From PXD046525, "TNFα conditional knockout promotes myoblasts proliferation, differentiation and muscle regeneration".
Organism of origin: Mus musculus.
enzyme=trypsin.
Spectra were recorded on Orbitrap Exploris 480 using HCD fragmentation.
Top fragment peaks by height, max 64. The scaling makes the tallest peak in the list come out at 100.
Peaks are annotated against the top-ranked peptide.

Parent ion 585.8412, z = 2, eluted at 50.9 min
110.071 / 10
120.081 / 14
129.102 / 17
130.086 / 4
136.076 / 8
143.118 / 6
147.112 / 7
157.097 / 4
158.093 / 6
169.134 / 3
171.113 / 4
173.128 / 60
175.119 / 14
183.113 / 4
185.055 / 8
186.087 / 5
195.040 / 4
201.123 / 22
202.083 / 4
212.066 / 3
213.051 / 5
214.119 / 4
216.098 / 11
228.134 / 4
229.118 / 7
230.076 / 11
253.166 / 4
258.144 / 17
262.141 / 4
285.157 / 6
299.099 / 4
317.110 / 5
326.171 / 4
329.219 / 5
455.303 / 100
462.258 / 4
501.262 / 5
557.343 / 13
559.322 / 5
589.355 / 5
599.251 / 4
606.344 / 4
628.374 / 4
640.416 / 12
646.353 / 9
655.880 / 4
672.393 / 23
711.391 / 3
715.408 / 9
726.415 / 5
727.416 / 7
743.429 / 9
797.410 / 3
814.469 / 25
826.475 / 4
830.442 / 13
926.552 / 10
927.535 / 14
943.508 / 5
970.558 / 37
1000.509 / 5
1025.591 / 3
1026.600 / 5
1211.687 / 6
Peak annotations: 147.112 is y1 +K, 462.258 is y4 +DLS, 672.393 is y6 +PL, 743.429 is y7 +A, 814.469 is y8 +A, 970.558 is y10 +GV, 201.123 is b2 +TV, 258.144 is b3 +G, 129.102 is y1-H2O, 130.086 is y1-NH3, 329.219 is y3-H2O, 183.113 is b2-H2O, 173.128 is a2, 228.134 is internal GVA, 326.171 is internal PLD
Match: TVGVAAPLDLSK (0.99)
Modifications: none
Formula: C52H91N13O17
Theoretical neutral mass: 1169.6656 Da
Backbone bonds with an ion: 7 of 11
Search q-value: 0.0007
Protein's organism: Mus musculus